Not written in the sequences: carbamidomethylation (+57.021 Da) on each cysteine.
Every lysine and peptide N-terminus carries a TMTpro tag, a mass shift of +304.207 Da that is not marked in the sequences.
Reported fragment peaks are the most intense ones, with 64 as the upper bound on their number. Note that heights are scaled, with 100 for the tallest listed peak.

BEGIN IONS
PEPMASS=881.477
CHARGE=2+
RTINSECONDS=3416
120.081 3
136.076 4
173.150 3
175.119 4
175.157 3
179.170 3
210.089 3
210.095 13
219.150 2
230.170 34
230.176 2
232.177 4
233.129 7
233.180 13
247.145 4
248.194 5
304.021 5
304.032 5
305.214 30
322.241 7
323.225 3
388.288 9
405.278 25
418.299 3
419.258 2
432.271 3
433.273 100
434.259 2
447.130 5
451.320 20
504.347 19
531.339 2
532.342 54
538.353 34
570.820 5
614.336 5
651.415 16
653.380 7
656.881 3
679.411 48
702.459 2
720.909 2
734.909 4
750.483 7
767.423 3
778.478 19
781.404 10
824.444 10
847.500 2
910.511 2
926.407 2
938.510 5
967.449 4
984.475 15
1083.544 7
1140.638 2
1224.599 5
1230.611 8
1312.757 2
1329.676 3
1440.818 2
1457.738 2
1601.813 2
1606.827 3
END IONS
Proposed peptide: QVFVCGNDSK (99%)
PTMs: only the fixed ones; Elemental formula: C64[13C]14H126N16[15N]4O23S; Calculated mass: 1760.9377 Da; Bonds covered: 9 of 9; Protein match: Metalloreductase STEAP4 (Steap4, Q4V8K1); Organism: Rattus norvegicus; Neutral mass: 1760.939 Da
Marked peaks: b1 433.27 | b2 532.34 | b3 679.41 | y2 538.35 | cleaved tag 305.21 | a1 405.28 | y1 451.32 | a2 504.35 | b4 778.48 | a3 651.42 | y6 984.48 | y5 824.44 | y8 1230.61 | y3 653.38 | y7 1083.54 | a4 750.48 | internal CGND 447.13 | b5 938.51 | b8 1224.60 | y6-NH3 967.45 | internal VF 247.15 | y4 767.42 | y9 1329.68 | immonium F 120.08 | internal VF-CO 219.15 | a5 910.51

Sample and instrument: Species sampled: Rattus norvegicus. Male Wistar rats were fed the direct thyroid toxicant propylthiouracil or the indirect toxicant phenytoin at two doses for 2 or 4 weeks, or 4 weeks plus 2 weeks recovery, with vehicle-diet controls, to study thyroid toxicity by multi-omics. Liver and thyroid proteomes were measured in TMTpro 16-plex mixes, each combining treatment groups, controls and a pooled reference. The runs here are the two fractions of one liver TMT mix. The sample: strain: Wistar (RjHan:WI), male; material: liver; fraction: 1. Cleaved with trypsin. Spectra were acquired by HCD fragmentation; the instrument was Q Exactive HF.